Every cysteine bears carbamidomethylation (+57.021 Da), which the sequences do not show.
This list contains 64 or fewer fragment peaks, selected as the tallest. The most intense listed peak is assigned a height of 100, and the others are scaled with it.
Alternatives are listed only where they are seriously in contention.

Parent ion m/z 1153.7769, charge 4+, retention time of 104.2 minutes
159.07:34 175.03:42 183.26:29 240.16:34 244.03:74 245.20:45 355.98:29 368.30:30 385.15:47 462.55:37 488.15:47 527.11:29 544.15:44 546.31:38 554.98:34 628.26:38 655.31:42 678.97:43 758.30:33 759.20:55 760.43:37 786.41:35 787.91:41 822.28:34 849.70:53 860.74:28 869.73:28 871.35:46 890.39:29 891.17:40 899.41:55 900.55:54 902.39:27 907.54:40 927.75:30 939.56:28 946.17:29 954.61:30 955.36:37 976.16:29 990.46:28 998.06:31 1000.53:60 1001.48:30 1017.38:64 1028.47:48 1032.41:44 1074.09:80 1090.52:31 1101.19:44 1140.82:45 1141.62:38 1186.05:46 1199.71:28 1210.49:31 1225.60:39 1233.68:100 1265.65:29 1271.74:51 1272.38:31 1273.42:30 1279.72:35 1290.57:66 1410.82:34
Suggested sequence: LREQQMLENEEDEDQFLWDQQQLQQQQHDNNQGQADR
Confidence: very high, 99%
Alternative assignments: none close
Intensity explained: 21% | Bonds covered: 13 of 36 | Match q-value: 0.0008 | Source protein: BEM1-interacting protein 2 (BOI2, P39969) | Taxon: Saccharomyces cerevisiae | Measured neutral mass: 4611.078 Da | Order taken from the database: L1-Q4, N9-D12, D14-Q21, L23-H28, N30-Q32, G33-D36
Labelled peaks: y9 at 1017.38, b7 at 899.41, b8 at 1028.47, y1 at 175.03, b5 at 655.31, y5 at 546.31, b6 at 786.41, imm. W at 159.07, b12++ at 758.30, y16++ at 954.61, y15++ at 890.39, b4 at 527.11, y24+++ at 990.46, y8 at 902.39

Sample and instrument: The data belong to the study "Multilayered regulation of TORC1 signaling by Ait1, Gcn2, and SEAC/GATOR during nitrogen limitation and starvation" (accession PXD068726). Sample organism: Saccharomyces cerevisiae. Cleaved with trypsin. Data acquired on Orbitrap Fusion Lumos. The fragment scans are low resolution (about ±0.5 m/z).